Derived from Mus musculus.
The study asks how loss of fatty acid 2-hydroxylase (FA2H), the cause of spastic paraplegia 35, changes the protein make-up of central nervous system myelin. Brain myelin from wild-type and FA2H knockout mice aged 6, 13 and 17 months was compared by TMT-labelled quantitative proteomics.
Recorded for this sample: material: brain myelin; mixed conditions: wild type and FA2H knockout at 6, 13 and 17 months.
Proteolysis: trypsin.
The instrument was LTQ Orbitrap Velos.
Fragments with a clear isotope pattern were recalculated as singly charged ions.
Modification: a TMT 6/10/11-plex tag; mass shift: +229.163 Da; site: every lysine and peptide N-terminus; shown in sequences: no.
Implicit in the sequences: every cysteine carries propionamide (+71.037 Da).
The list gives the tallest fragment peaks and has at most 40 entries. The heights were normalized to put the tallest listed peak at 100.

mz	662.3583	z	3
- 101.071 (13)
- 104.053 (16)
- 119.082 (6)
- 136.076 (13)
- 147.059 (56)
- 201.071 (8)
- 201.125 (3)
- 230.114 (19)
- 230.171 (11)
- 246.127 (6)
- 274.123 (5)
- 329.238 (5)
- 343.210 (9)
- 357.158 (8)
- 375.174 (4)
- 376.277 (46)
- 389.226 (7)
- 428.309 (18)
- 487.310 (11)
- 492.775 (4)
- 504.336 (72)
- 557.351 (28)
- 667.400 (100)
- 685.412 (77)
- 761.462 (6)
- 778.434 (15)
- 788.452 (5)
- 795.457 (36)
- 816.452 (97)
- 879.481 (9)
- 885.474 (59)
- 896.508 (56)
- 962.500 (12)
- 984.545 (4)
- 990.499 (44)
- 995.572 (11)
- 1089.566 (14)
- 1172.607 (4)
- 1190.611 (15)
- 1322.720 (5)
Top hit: VVEQMCVTQYQK
Confidence: confident, 99%
Molecular formula: C81[13C]8H147N19[15N]2O25S2
Matched intensity: 82%
Bonds covered: 11 of 11
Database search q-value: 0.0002
Order not fixed by the main ion series: none
Peak labels:
- 101.071 (13) (imm Q)
- 104.053 (16) (imm M)
- 119.082 (6) (none)
- 136.076 (13) (imm Y)
- 147.059 (56) (none)
- 201.071 (8) (none)
- 201.125 (3) (internal-VT)
- 230.114 (19) (internal-TQ)
- 230.171 (11) (intact tag)
- 246.127 (6) (internal-CV-CO)
- 274.123 (5) (internal-CV)
- 329.238 (5) (b1)
- 343.210 (9) (none)
- 357.158 (8) (internal-CVT-H2O)
- 375.174 (4) (internal-CVT)
- 376.277 (46) (y1)
- 389.226 (7) (none)
- 428.309 (18) (b2)
- 487.310 (11) (y2-NH3)
- 492.775 (4) (none)
- 504.336 (72) (y2)
- 557.351 (28) (b3)
- 667.400 (100) (y3)
- 685.412 (77) (b4)
- 761.462 (6) (none)
- 778.434 (15) (y4-NH3)
- 788.452 (5) (a5)
- 795.457 (36) (y4)
- 816.452 (97) (b5)
- 879.481 (9) (y5-NH3)
- 885.474 (59) (none)
- 896.508 (56) (y5)
- 962.500 (12) (a6)
- 984.545 (4) (none)
- 990.499 (44) (b6)
- 995.572 (11) (y6)
- 1089.566 (14) (b7)
- 1172.607 (4) (b8-H2O)
- 1190.611 (15) (b8)
- 1322.720 (5) (none)